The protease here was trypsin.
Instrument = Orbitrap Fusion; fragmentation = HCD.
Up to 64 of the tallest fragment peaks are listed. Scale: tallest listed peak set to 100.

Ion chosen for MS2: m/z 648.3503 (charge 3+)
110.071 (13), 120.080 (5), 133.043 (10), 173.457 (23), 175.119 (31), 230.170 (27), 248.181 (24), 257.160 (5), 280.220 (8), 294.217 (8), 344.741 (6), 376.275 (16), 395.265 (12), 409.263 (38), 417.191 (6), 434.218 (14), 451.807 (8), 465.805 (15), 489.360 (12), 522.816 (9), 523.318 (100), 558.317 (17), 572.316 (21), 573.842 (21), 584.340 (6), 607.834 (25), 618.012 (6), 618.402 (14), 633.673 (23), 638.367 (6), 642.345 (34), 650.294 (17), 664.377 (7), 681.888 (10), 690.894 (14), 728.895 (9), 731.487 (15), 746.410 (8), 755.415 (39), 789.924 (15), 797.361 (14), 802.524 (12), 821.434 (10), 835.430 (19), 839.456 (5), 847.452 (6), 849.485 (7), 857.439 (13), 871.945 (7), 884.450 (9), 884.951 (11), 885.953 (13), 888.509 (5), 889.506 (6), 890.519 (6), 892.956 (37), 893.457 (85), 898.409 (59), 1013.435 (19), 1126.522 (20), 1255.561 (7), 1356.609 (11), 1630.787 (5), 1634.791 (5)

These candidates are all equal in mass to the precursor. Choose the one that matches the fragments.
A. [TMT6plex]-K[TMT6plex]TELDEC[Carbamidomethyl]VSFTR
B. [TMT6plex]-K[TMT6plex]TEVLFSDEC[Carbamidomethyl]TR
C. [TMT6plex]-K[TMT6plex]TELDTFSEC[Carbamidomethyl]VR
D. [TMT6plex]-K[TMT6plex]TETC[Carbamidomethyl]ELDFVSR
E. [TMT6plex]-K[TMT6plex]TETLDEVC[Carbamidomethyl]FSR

C, sequence [TMT6plex]-K[TMT6plex]TELDTFSEC[Carbamidomethyl]VR. In terms of matched b and y ions, the counts are 12 for A, 8 for B, 18 for C, 8 for D and 11 for E.

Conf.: 0.99
Peak annotations: y1 at 175.12; y3 at 434.22; y5 at 650.29; y6 at 797.36; y7 at 898.41; y8 at 1013.44; y9 at 1126.52; y10 at 1255.56; y11 at 1356.61; b1²⁺ at 294.22; b2²⁺ at 344.74; b3²⁺ at 409.26; b4²⁺ at 465.81; b5²⁺ at 523.32; b6²⁺ at 573.84; b8²⁺ at 690.89; b9²⁺ at 755.42; b10²⁺ at 835.43; y2-NH3 at 257.16; y3-NH3 at 417.19; b7-H2O²⁺ at 638.37; b8-H2O²⁺ at 681.89; b9-H2O²⁺ at 746.41; precursor-H2O³⁺ at 642.35; Imm-F at 120.08; Imm-C(cam) at 133.04; cleaved tag at 230.17